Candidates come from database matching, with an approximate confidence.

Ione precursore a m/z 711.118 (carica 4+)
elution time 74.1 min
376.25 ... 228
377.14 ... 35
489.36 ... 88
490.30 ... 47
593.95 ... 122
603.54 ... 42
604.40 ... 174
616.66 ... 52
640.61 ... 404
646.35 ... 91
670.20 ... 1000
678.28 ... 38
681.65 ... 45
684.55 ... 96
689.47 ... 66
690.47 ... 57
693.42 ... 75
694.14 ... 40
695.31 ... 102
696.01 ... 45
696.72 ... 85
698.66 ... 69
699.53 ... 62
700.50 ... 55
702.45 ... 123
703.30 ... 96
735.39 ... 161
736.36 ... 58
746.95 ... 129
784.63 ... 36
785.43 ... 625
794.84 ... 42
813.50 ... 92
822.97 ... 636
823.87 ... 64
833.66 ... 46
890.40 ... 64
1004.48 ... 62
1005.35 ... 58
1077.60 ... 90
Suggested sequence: (tmt)-AGGM(ox)HHVC(cam)IEVDNISAAVMDLK(tmt) 90%
Modified residues: a TMT 6/10/11-plex tag on the N-terminus, oxidation on M4, carbamidomethylation on C8 and a TMT 6/10/11-plex tag on K22
Backbone bonds with an ion: 6 of 21
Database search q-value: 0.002
Observed mass: 2840.443 Da
Order not shown by the fragments: A1-I14, S15-A17
Interpreted peaks: y_1 at 376.25; y_1+i at 377.14; y_2 at 489.36; b_14^3 at 593.95; y_3 at 604.40; b_16^3 or y_10^2 at 646.35; b_17^3 at 670.20; y_4 at 735.39; y_4+i at 736.36; b_19^3 at 746.95; b_20^3 at 785.43; b_21^3 at 822.97; b_17^2 at 1004.48

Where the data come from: The sample under study is from Mus musculus. Sample conditions: material: liver; strain: Collaborative Cross inbred strains (mixed); mixed: 10 Collaborative Cross mice of both sexes plus pooled reference channel. Digestion: trypsin. MS2 spectra: CID, acquired on Orbitrap Fusion Lumos. Fragment m/z values are accurate only to about 0.5.